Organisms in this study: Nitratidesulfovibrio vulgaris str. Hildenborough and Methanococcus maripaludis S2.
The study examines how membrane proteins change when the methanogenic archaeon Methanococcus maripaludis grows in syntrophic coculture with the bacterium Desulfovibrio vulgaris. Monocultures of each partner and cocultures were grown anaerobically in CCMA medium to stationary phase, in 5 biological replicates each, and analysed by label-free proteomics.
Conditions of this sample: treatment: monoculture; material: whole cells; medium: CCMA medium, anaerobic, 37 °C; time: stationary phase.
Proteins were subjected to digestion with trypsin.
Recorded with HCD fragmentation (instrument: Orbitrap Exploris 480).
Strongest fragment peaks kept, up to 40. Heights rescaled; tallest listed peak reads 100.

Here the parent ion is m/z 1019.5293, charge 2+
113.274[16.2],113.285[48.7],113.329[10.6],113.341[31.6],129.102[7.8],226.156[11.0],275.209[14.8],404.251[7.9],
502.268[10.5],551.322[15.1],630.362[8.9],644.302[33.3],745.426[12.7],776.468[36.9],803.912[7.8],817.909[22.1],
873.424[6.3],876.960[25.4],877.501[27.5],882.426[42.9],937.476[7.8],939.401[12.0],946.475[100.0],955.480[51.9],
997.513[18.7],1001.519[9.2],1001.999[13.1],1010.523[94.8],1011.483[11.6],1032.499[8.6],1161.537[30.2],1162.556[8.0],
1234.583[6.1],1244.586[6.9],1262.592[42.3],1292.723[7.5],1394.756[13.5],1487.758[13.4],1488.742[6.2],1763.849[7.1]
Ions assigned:
ion	m/z
y1-H2O	129.10
int. PK	226.16
y2	275.21
y3	404.25
int. PKFE	502.27
y4	551.32
int. PKFEK	630.36
b6	644.30
y6	776.47
b15^2	817.91
b16-H2O^2	873.42
y15^2	876.96
b16^2	882.43
b17-H2O^2	937.48
b17^2	946.48
precursor-H2O^2	1010.52
b10	1032.50
b11	1161.54
b12-H2O	1244.59
b12	1262.59
y12	1394.76
b16	1763.85
Top hit: GIDRSDSTSLETPKFEKK
Posterior probability: 0.99
Other possibilities: none
PTMs: none
Precursor mass error: +3.0 ppm
Share of listed intensity explained: 64%
Backbone bonds with an ion: 9 of 17
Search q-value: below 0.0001
Protein: Glutamyl-tRNA(Gln) amidotransferase subunit A (gatA, Q6LX43)
Position in protein: 208-225
Observed mass: 2037.044 Da
Order not shown by the fragments: G1-D3, R4-D6, S7-L10, P13-K14